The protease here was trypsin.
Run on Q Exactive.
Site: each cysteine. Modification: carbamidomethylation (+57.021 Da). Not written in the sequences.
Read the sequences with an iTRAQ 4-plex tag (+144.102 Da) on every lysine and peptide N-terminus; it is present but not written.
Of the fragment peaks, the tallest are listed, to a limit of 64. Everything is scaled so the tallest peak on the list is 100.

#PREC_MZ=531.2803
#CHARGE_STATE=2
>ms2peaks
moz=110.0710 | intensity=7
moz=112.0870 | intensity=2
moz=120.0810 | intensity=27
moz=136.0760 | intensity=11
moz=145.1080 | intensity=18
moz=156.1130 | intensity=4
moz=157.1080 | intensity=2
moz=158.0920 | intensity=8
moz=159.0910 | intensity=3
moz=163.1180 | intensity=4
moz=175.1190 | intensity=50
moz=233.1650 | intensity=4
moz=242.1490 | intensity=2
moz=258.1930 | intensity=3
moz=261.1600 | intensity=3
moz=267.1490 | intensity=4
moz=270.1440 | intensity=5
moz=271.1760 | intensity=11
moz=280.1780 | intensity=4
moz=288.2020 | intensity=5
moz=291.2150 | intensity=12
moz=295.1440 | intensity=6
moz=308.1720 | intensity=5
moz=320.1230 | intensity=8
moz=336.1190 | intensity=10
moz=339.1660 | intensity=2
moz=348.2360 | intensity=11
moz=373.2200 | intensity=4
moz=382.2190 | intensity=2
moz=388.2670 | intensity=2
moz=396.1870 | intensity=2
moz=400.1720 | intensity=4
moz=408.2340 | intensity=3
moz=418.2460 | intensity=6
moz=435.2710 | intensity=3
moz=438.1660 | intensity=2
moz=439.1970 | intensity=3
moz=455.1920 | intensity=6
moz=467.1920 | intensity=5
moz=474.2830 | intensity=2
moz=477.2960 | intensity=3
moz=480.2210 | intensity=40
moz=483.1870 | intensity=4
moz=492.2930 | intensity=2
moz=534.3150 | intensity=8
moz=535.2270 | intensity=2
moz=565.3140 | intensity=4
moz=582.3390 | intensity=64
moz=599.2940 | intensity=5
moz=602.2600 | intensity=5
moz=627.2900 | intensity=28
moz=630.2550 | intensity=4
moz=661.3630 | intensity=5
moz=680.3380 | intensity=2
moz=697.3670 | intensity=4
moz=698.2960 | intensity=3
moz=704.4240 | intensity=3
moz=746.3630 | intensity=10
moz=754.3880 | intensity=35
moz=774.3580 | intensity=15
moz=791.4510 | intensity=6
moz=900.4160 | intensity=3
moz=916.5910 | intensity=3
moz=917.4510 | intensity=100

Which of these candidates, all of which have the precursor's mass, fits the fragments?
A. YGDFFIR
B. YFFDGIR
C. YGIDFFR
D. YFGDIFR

A, YGDFFIR.

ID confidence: 99%
Peak identities: 112.0870 (immonium R-NH3), 120.0810 (immonium F), 136.0760 (immonium Y), 145.1080 (tag ion), 157.1080 (y1-H2O), 158.0920 (y1-NH3), 175.1190 (y1), 233.1650 (internal-FI-CO), 261.1600 (internal-FI), 267.1490 (internal-FF-CO), 271.1760 (y2-NH3), 280.1780 (a1), 288.2020 (y2), 295.1440 (internal-FF), 308.1720 (b1), 320.1230 (internal-GDF), 418.2460 (y3-NH3), 435.2710 (y3), 467.1920 (internal-GDFF), 480.2210 (b3), 565.3140 (y4-NH3), 582.3390 (y4), 599.2940 (a4), 627.2900 (b4), 680.3380 (y5-NH3), 697.3670 (y5), 746.3630 (a5), 754.3880 (y6), 774.3580 (b5)